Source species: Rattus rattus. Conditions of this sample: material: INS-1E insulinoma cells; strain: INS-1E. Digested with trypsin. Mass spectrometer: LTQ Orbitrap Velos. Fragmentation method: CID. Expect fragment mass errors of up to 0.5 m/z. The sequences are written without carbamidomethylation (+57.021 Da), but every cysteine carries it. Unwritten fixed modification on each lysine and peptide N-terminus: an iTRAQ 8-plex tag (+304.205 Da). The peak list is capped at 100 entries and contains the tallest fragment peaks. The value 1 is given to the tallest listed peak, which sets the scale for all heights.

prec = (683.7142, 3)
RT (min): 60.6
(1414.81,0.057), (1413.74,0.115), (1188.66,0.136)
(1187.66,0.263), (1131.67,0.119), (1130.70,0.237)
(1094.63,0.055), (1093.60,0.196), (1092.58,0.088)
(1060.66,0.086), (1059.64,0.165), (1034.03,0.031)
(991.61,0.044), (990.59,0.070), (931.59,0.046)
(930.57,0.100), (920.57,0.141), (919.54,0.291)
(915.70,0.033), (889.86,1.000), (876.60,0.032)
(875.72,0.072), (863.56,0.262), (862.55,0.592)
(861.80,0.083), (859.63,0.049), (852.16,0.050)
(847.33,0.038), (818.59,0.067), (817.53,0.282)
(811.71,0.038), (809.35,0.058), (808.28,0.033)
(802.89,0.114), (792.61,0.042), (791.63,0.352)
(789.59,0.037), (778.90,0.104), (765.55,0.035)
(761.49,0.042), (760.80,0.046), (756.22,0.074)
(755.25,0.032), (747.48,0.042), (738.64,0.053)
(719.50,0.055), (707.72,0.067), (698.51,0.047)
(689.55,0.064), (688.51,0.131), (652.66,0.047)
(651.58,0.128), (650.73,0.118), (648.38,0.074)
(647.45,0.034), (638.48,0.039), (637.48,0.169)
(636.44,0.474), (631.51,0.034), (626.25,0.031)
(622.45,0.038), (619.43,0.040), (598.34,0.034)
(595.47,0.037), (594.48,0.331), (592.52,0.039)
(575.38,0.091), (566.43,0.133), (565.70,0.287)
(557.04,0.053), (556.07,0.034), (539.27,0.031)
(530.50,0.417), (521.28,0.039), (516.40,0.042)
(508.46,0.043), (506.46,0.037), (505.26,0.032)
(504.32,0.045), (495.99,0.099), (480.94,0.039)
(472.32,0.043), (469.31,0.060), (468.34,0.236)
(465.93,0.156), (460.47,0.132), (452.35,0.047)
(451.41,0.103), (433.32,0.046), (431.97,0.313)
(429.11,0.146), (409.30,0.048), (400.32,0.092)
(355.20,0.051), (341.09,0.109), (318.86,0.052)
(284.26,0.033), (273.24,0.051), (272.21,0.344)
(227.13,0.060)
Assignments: 889.86 (b15++), 862.55 (y8+), 636.44 (y6+), 530.50 (b7++), 791.63 (b13++), 272.21 (y2+), 594.48 (b9++), 431.97 (y8++), 919.54 (y9+), 565.70 (b8++), 817.53 (b5+), 1187.66 (b9+), 863.56 (y8+ iso1), 1130.70 (b8+), 468.34 (y4+), 637.48 (y6+ iso1), 1059.64 (b7+), 465.93 (b6++), 920.57 (y9+ iso1), 1188.66 (b9+ iso1), 460.47 (y9++), 688.51 (b4+), 1131.67 (b8+ iso1), 1413.74 (b11+), 451.41 (y9-H2O++ or y4-NH3+), 930.57 (b6+), 495.99 (y10++), 575.38 (b3+), 1060.66 (b7+ iso1), 990.59 (y10+), 818.59 (b5+ iso1), 689.55 (b4+ iso1), 469.31 (y4+ iso1), 1414.81 (b11+ iso1), 433.32 (b1+), 931.59 (b6+ iso1), 504.32 (b2+), 991.61 (y10+ iso1), 619.43 (y6-NH3+), 765.55 (y7+)
Likeliest peptide: QAALELEAGPEPAPVPR (99%)
Modified residues: only the fixed ones
Formula: C84[13C]7H149N24[15N]O28
Precursor mass error: -0.1 ppm
Intensity explained: 70%
Measured neutral mass: 2048.121 Da
Order not shown by the fragments: P12-A13, P14-V15, P16-R17